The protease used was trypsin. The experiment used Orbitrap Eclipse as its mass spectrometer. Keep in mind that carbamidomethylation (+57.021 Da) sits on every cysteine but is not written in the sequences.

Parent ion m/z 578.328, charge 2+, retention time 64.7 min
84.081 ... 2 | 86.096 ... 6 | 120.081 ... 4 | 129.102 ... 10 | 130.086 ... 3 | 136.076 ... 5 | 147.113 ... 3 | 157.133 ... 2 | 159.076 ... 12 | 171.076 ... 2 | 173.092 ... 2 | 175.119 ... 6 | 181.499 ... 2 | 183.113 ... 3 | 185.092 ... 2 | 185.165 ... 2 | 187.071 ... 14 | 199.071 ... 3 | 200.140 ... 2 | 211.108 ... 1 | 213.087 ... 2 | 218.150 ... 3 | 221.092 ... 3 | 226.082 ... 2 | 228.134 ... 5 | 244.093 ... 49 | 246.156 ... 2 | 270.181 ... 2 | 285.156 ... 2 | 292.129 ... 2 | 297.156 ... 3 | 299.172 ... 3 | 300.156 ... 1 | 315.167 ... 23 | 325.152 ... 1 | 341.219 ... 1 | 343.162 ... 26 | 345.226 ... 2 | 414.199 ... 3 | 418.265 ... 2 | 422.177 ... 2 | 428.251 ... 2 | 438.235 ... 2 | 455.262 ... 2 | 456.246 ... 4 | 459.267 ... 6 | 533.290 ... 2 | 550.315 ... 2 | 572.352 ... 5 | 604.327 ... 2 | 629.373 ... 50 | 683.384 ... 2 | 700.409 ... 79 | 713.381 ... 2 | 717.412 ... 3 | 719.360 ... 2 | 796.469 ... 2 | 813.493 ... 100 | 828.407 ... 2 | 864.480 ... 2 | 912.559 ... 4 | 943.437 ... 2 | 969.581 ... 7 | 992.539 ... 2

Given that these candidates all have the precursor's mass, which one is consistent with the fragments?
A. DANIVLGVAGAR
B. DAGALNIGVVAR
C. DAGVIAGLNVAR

C; DAGVIAGLNVAR. Tally of matched b and y ions: 6 for A, 7 for B and 14 for C.

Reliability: very strong
Peak labels: y1 175.12, y2 246.16, y3 345.23, y4 459.27, y5 572.35, y6 629.37, y7 700.41, y8 813.49, y9 912.56, y10 969.58, b2 187.07, b3 244.09, b4 343.16, b5 456.25, y7-NH3 683.38, y8-NH3 796.47, b3-H2O 226.08, b4-H2O 325.15, b5-H2O 438.24, a2 159.08, a4 315.17, a5 428.25, internal LN-CO 200.14, internal LN 228.13, internal GVI 270.18, internal GLN 285.16, internal AGVI 341.22, imm L/I 86.10